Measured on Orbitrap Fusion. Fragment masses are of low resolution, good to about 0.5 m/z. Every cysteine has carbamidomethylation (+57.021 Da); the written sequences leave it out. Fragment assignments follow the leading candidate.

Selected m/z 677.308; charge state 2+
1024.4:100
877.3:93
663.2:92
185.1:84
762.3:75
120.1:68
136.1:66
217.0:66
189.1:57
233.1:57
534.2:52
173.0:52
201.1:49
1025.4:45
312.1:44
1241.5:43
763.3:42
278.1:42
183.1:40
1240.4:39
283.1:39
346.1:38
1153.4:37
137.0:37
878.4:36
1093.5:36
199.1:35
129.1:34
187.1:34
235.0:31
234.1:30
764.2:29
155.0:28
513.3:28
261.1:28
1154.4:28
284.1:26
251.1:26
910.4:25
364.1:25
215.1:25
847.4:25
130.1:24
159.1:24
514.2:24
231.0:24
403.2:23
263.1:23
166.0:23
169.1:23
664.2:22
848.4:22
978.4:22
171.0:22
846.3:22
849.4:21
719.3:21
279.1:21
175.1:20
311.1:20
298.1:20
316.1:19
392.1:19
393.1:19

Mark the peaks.
immonium F	120.1
a2	173.0
b2-18	183.1
y1	185.1
b2	201.1
y2-18	298.1
b3-18	312.1
y2	316.1
y3	403.2
y4	534.2
y5	663.2
y5 iso1	664.2
y6	762.3
y6 iso1	763.3
y7	877.3
y7 iso1	878.4
y8	1024.4
y8 iso1	1025.4
y9	1153.4
y9 iso1	1154.4
y10	1240.4

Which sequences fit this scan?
{"LSEFDVEMSMR(+10.01)": "99%"}